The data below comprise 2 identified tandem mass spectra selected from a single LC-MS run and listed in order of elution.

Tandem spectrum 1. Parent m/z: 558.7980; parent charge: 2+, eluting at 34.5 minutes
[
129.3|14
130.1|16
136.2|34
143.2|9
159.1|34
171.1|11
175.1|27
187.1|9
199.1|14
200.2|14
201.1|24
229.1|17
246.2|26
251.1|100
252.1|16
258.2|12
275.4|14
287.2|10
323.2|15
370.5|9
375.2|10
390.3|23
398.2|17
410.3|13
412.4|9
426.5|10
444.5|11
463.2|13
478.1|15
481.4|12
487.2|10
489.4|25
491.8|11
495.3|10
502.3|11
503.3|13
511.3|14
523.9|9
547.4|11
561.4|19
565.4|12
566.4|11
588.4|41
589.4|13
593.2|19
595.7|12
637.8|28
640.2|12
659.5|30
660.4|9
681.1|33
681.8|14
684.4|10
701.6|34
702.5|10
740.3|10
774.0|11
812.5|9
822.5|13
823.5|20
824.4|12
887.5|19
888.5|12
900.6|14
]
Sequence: ESAQLVVDQK
Est. probability: 0.98
PTMs: none; Cleavages seen: 6 of 9; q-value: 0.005
Peak identities: {"130.1": "y1-NH3", "199.1": "b2-H2O", "258.2": "y2-NH3", "275.4": "y2", "390.3": "y3", "398.2": "b4-H2O", "489.4": "y4", "511.3": "b5-H2O", "588.4": "y5", "589.4": "y5 iso1", "701.6": "y6", "702.5": "y6 iso1", "812.5": "y7-NH3", "900.6": "y8"}

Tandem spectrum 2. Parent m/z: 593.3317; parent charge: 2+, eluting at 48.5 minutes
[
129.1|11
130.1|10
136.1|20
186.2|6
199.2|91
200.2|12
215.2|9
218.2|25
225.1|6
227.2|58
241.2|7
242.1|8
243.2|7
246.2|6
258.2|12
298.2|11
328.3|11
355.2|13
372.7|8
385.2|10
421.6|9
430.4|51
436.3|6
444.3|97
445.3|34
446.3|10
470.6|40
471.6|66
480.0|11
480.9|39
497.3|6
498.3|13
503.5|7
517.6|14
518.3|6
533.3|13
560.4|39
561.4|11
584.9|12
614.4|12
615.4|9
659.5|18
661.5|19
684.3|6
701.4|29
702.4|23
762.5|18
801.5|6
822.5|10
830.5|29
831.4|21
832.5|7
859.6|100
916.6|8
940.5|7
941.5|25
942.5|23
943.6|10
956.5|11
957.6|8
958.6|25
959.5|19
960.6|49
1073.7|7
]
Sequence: LLQESGIPEAK as its M+1 isotope
Est. probability: 0.90
PTMs: none; Cleavages seen: 6 of 10
Peak identities: {"129.1": "y1-H2O", "199.2": "a2", "218.2": "y2", "227.2": "b2", "355.2": "b3", "444.3": "y4", "445.3": "y4 iso1", "480.0": "y9++", "614.4": "y6", "684.3": "y7-NH3", "701.4": "y7", "830.5": "y8", "940.5": "y9-H2O", "941.5": "y9-NH3", "958.6": "y9", "959.5": "y9 iso1"}

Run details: Proteins were subjected to digestion with trypsin. MS2 spectra: HCD, acquired on Orbitrap Fusion. The fragment scans are low resolution (about ±0.5 m/z).